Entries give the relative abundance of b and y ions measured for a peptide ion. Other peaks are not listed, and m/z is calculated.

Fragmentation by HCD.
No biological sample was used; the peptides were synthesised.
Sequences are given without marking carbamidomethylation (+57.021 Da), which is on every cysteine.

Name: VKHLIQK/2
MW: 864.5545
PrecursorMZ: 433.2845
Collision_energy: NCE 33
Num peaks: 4
147.113 370 y1
228.171 107 b2
275.171 999 y2
388.255 466 y3

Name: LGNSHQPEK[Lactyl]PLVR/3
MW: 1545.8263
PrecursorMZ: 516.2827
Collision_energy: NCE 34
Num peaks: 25
171.113 112 b2
175.119 198 y1
242.666 99 y4 2+
274.187 73 y2
285.156 20 b3
319.156 21 b6 2+
342.724 32 y5 2+
372.188 12 b4
387.271 92 y3
455.771 59 y7 2+
484.324 989 y4
509.247 81 b5
532.262 31 b9 2+
588.330 72 y9 2+
631.846 30 y10 2+
637.305 248 b6
684.440 220 y5
688.868 32 y11 2+
717.378 253 y12 2+
734.358 13 b7
813.483 73 y6
863.401 88 b8
910.536 999 y7
1038.594 200 y8
1063.517 20 b9

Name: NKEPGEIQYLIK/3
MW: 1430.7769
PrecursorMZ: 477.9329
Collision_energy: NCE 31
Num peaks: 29
147.113 999 y1
187.144 47 y3 2+
243.145 391 b2
260.197 491 y2
268.676 9 y4 2+
328.156 82 b6 2+
332.705 45 y5 2+
372.188 635 b3
373.281 261 y3
389.247 89 y6 2+
448.727 32 b8 2+
469.241 339 b4
526.262 280 b5
530.259 90 b9 2+
530.805 102 y9 2+
536.344 942 y4
586.801 15 b10 2+
643.343 242 b11 2+
655.305 994 b6
664.403 785 y5
768.389 70 b7
777.487 360 y6
896.447 41 b8
906.529 122 y7
963.551 5 y8
1059.510 39 b9
1060.604 49 y9
1172.595 8 b10
1189.646 13 y10

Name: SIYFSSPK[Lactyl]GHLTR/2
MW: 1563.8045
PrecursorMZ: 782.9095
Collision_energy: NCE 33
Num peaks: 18
175.119 186 y1
201.123 387 b2
276.167 72 y2
364.187 286 b3
389.251 88 y3
440.754 316 y7 2+
484.270 116 y8 2+
511.255 32 b4
526.310 73 y4
527.786 40 y9 2+
583.331 178 y5
601.320 65 y10 2+
682.852 109 y11 2+
880.500 845 y7
967.532 522 y8
1054.564 999 y9
1201.632 589 y10
1364.696 330 y11

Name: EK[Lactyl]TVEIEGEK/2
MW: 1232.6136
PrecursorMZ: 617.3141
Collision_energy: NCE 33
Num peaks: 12
147.113 194 y1
276.155 67 y2
330.166 350 b2
333.177 365 y3
431.214 73 b3
462.219 329 y4
530.282 17 b4
552.793 30 y9 2+
575.304 301 y5
704.346 610 y6
803.415 456 y7
904.462 999 y8

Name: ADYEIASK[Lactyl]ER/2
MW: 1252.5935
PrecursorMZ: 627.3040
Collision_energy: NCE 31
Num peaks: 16
175.119 272 y1
187.071 108 b2
304.162 76 y2
331.677 20 y5 2+
350.135 202 b3
388.219 30 y6 2+
479.177 205 b4
504.278 103 y3
540.248 7 b9 2+
591.310 404 y4
662.347 999 y5
663.298 8 b6
750.330 9 b7
775.431 460 y6
904.473 271 y7
1067.537 91 y8

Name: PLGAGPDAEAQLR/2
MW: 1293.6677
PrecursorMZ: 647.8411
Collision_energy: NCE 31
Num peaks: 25
175.119 999 y1
211.144 397 b2
268.166 402 b3
288.203 32 y2
339.203 229 b4
344.193 20 y6 2+
396.224 77 b5
416.262 24 y3
450.233 78 y8 2+
478.743 90 y9 2+
487.299 118 y4
514.262 125 y10 2+
599.315 124 y12 2+
608.304 20 b7
616.341 127 y5
687.378 259 y6
802.405 216 y7
808.384 9 b9
879.421 182 b10
899.458 260 y8
956.480 452 y9
1007.479 41 b11
1027.517 126 y10
1084.538 797 y11
1197.622 141 y12

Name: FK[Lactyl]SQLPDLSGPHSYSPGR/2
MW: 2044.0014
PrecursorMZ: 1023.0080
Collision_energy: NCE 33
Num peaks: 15
175.119 261 y1
329.193 218 y3
348.192 881 b2
416.225 267 y4
435.224 285 b3
563.282 117 b4
579.289 160 y5
666.321 258 y6
685.328 186 y13 2+
803.379 97 y7
900.432 137 y8
957.454 352 y9
1044.486 226 y10
1157.570 309 y11
1369.650 999 y13

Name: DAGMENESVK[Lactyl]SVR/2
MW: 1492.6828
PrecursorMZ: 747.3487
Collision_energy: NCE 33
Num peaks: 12
175.119 559 y1
187.071 262 b2
244.093 999 b3
274.187 103 y2
361.219 268 y3
561.336 258 y4
660.404 155 y5
747.436 292 y6
876.479 247 y7
990.521 585 y8
1119.564 641 y9
1307.626 104 y11